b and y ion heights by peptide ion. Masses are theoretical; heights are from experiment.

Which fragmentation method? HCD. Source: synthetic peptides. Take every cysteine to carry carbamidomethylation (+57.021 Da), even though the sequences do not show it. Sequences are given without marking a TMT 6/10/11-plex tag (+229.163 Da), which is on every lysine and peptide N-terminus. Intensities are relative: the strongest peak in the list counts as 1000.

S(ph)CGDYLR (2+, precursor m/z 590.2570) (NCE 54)
175.119/1000 = y1
288.203/90 = y2
397.169/30 = b1
451.266/370 = y3
566.293/10 = y4
614.221/10 = b3
623.315/50 = y5
729.248/20 = b4

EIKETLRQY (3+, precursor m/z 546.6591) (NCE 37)
182.081/190 = y1
310.140/60 = y2
359.213/330 = b1
415.281/290 = b3^2+
466.241/70 = y3
472.297/160 = b2
479.802/640 = b4^2+
530.326/1000 = b5^2+
579.325/90 = y4
583.840/170 = y7^2+
586.868/770 = b6^2+
640.382/410 = y8^2+
664.919/230 = b7^2+
680.373/270 = y5
809.415/130 = y6
1166.673/20 = y7

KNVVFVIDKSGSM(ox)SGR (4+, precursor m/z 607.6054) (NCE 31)
175.119/195 = y1
232.140/78 = y2
294.218/182 = b1^2+
319.172/52 = y3
351.239/338 = b2^2+
400.773/987 = b3^2+
450.308/1000 = b4^2+
523.842/649 = b5^2+
527.779/571 = y8^2+
573.376/662 = b6^2+
577.709/169 = b9^3+
585.293/65 = y9^2+
606.720/208 = b10^3+
625.727/182 = b11^3+
629.918/143 = b7^2+
641.835/182 = y10^2+
654.738/182 = b12^3+
687.431/610 = b8^2+
691.369/104 = y11^2+
697.293/39 = y7
703.750/39 = b13^3+
732.760/26 = b14^3+
751.768/130 = b15^3+
764.903/299 = y12^2+
800.539/39 = b3
814.437/143 = y13^2+